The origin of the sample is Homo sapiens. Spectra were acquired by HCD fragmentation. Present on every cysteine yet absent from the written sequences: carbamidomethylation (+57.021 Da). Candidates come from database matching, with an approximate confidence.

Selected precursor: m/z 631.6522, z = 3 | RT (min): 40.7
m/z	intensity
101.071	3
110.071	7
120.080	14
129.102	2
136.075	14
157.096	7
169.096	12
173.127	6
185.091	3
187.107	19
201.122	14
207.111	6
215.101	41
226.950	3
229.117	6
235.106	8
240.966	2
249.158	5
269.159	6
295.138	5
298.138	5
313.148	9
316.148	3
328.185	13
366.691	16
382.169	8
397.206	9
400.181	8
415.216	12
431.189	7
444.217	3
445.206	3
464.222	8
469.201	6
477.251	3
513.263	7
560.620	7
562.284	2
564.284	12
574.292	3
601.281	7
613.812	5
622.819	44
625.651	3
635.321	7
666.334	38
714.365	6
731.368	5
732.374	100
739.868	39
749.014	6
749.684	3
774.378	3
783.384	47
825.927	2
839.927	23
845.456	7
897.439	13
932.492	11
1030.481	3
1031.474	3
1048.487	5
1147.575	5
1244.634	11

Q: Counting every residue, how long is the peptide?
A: Residues: 18.

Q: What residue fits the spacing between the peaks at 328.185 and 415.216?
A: A difference of 87.031 is observed; it matches serine (S), residue mass 87.032.

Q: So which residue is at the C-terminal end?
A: L/I (leucine or isoleucine).

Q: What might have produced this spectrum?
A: VDLSFSPSQSLPASHAHL 99%

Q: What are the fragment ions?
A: {"imm Q": 101.07, "imm H": 110.07, "imm F": 120.08, "internal SP-CO": 157.10, "internal PA": 169.10, "internal LS-CO": 173.13, "internal SP": 185.09, "a2": 187.11, "internal LS": 201.12, "internal SF-CO": 207.11, "b2": 215.10, "internal DL": 229.12, "internal SF": 235.11, "y2": 269.16, "internal PSQ-H2O": 295.14, "internal DLS-H2O": 298.14, "internal PSQ": 313.15, "internal DLS": 316.15, "b3": 328.19, "y7²⁺": 366.69, "b4-H2O": 397.21, "internal SPSQ": 400.18, "b4": 415.22, "internal PASHA": 464.22, "y4": 477.25, "internal PSQSL": 513.26, "b5": 562.28, "y5": 564.28, "y11²⁺": 574.29, "internal PASHAH": 601.28, "y12-H2O²⁺": 613.81, "y12²⁺": 622.82, "precursor-H2O³⁺": 625.65, "y6": 635.32, "y13²⁺": 666.33, "y7-H2O": 714.37, "y7": 732.37, "y14²⁺": 739.87, "y15-H2O²⁺": 774.38, "y15²⁺": 783.38, "y16²⁺": 839.93, "y8": 845.46, "y17²⁺": 897.44, "y9": 932.49, "b10-H2O": 1030.48, "b10": 1048.49, "y11": 1147.58, "y12": 1244.63}